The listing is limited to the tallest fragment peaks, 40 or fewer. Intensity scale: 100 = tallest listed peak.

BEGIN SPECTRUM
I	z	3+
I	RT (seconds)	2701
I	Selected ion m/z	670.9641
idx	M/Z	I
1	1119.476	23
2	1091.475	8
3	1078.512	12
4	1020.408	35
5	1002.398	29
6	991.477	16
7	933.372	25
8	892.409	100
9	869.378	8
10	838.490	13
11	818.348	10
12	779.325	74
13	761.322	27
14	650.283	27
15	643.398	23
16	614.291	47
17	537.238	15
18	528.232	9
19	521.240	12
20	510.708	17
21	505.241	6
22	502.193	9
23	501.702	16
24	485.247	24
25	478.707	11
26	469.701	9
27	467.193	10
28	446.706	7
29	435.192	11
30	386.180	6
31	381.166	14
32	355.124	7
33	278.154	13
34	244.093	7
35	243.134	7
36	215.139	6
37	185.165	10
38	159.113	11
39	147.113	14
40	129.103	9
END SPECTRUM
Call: NRDVEM[Oxidation]GN[Deamidated]SVIEENEMK
Certainty: confident
PTMs: oxidation on M6 and deamidation on N8
Formula: C79H131N23O34S2
Mass error: +1.7 ppm
Explained intensity: 83%
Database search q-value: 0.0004
Protein match: Excitatory amino acid transporter 1 (Slc1a3, P56564)
Protein's organism: Mus musculus
Neutral mass: 2009.870 Da
Peaks accounted for:
- 892.409: y7
- 779.325: y6
- 614.291: b5
- 1020.408: b9
- 1002.398: b9-H2O
- 650.283: y5
- 761.322: b6
- 933.372: b8
- 485.247: b4
- 1119.476: b10
- 510.708: b9++
- 501.702: b9-H2O++
- 991.477: y8
- 147.113: y1
- 381.166: b6++
- 278.154: y2
- 1078.512: y9
- 521.240: y4
- 818.348: b7
- 467.193: b8++
- 502.193: b9-NH3++
- 129.103: y1-H2O
- 869.378: b8-CH4SO
- 1091.475: a10
- 243.134: internal IE
- 244.093: internal EN
- 446.706: y7++
- 386.180: b3
- 215.139: internal IE-CO

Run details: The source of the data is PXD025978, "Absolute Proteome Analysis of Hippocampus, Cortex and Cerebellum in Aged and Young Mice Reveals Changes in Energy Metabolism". Species sampled: Mus musculus. Experimental condition: strain: C57BL/10J; extract: SDS lysate, MED FASP LysC and trypsin digest. Digestion: trypsin. Tandem mass spectra were obtained on Q Exactive HF by means of HCD fragmentation.